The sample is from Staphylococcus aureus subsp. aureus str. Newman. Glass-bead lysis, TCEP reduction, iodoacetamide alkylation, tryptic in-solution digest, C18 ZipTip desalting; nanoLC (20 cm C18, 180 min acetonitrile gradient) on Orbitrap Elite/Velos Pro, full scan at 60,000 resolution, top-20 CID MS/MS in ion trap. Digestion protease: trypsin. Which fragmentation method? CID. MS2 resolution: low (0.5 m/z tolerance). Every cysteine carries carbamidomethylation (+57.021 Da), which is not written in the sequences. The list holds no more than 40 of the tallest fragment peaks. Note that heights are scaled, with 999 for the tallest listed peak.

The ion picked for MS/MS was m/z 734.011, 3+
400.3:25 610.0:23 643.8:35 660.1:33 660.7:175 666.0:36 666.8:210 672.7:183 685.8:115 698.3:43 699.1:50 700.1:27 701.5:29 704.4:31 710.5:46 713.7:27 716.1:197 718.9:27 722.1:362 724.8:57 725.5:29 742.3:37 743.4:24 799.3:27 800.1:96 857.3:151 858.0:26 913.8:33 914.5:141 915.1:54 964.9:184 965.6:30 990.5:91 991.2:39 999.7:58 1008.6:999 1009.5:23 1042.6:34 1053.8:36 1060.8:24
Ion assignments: y17++ or b18++ 1008.6, y16++ 964.9, y17+++ 672.7, y14++ 857.3, y15++ 914.5, y11++ 685.8, y13++ 800.1, y6-H2O 725.5
Best hit: ALSTNDDIETACR(+10.01)PFQEGR(+10.01)
ID confidence: confident, 99%
Mods: a heavy SILAC label on R13 and a heavy SILAC label on R19 | Calculated monoisotopic mass: 2199.0129 Da